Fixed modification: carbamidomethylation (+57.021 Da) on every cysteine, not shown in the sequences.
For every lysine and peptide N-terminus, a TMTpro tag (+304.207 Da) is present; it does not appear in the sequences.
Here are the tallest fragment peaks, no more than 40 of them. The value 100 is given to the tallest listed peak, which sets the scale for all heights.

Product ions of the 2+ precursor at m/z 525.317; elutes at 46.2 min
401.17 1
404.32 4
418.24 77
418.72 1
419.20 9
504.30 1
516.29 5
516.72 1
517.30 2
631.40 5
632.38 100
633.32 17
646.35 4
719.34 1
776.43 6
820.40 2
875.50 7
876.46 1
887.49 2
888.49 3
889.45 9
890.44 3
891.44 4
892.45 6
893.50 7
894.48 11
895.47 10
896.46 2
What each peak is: 404.32 = b1, 418.24 = y4, 632.38 = b3, 633.32 = b3+i, 646.35 = y6, 776.43 = b5, 875.50 = b6, 876.46 = b6+i
ID: VLDSGVR, almost certain, 99%
Chemical formula: C39[13C]7H81N11[15N]2O14 | Intensity explained: 71% | Bond coverage: 4 of 6 | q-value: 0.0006 | From protein: Polymeric immunoglobulin receptor (PIGR, F6WY82) | Protein positions: 586-592 | Taxon: Macaca mulatta

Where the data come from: The sample originates from Macaca mulatta. The digest was prepared with trypsin. Data were collected on Orbitrap Fusion. MS2 resolution: low (0.5 m/z tolerance).